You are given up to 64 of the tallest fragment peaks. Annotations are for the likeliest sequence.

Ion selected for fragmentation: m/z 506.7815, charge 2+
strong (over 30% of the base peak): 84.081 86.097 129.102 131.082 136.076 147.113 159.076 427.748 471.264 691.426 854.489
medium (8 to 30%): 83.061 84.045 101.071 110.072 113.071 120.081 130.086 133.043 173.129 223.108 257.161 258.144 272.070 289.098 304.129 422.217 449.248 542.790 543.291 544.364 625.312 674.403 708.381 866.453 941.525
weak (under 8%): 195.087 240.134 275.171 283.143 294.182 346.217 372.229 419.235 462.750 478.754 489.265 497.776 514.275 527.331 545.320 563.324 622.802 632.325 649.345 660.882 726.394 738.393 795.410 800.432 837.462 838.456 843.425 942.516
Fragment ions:
147.11  y1
275.17  y2
691.43  y5
346.22  y5²⁺
854.49  y6
427.75  y6²⁺
941.53  y7
471.26  y7²⁺
159.08  b2
625.31  b5
738.39  b6
866.45  b7
129.10  y1-H2O
130.09  y1-NH3
257.16  y2-H2O
258.14  y2-NH3
527.33  y4-NH3
674.40  y5-NH3
837.46  y6-NH3
419.24  y6-NH3²⁺
462.75  y7-NH3²⁺
304.13  b3-H2O
131.08  a2
838.46  a7
497.78  precursor-H2O²⁺
545.32  internal FRIQ
84.05  Imm-Q-NH3
84.08  Imm-K-NH3
86.10  Imm-L/I
101.07  Imm-Q
120.08  Imm-F
136.08  Imm-Y
Candidate: ASYFRIQK, 99%
Modifications: none; Elemental formula: C47H73N13O12; Theoretical neutral mass: 1011.5502 Da; Mass error: -1.7 ppm; Explained intensity: 70%; Bond coverage: 6 of 7; Protein match: Zinc finger protein 462 (ZNF462, Q96JM2); Position in protein: 1058-1065; Species: Homo sapiens; Measured neutral mass: 1011.548 Da

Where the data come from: Species sampled: Homo sapiens. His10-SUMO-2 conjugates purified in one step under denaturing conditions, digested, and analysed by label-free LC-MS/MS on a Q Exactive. Conditions of this sample: strain: U2OS; treatment: hydroxyurea; time: 2 h; extract: His10-SUMO-2 conjugate purification (denaturing). Proteolysis was carried out with trypsin. Ion dissociation was performed by HCD.